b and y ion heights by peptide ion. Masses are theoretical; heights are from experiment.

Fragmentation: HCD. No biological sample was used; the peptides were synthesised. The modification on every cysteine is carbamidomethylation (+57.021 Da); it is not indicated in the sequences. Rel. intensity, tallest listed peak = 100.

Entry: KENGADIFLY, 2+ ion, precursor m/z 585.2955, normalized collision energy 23
- 182.081 ... 48 y1
- 295.165 ... 40 y2
- 364.682 ... 3 b7(2+)
- 438.217 ... 16 b8(2+)
- 442.234 ... 5 y3
- 494.759 ... 13 b9(2+)
- 500.246 ... 2 b5
- 615.273 ... 3 b6
- 728.357 ... 28 b7
- 875.426 ... 100 b8
- 988.510 ... 58 b9

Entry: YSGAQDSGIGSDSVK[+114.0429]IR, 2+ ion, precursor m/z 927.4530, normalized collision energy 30
- 175.119 ... 9 y1
- 251.103 ... 4 b2
- 288.203 ... 8 y2
- 308.124 ... 10 b3
- 379.161 ... 7 b4
- 507.220 ... 7 b5
- 530.341 ... 15 y3
- 622.247 ... 6 b6
- 629.409 ... 4 y4
- 709.279 ... 2 b7
- 716.441 ... 21 y5
- 738.376 ... 3 y13(2+)
- 766.300 ... 4 b8
- 773.895 ... 2 y14(2+)
- 802.405 ... 3 y15(2+)
- 831.468 ... 10 y6
- 845.921 ... 4 y16(2+)
- 879.384 ... 3 b9
- 918.500 ... 19 y7
- 975.522 ... 100 y8
- 1088.606 ... 18 y9
- 1145.627 ... 36 y10
- 1232.659 ... 31 y11
- 1347.686 ... 31 y12
- 1475.745 ... 8 y13
- 1603.803 ... 2 y15

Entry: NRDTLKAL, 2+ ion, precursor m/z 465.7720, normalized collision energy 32
- 132.102 ... 27 y1
- 203.139 ... 31 y2
- 271.151 ... 3 b2
- 331.234 ... 9 y3
- 386.178 ... 7 b3
- 400.225 ... 77 b7(2+)
- 487.226 ... 21 b4
- 600.310 ... 100 b5
- 728.405 ... 68 b6
- 799.442 ... 5 b7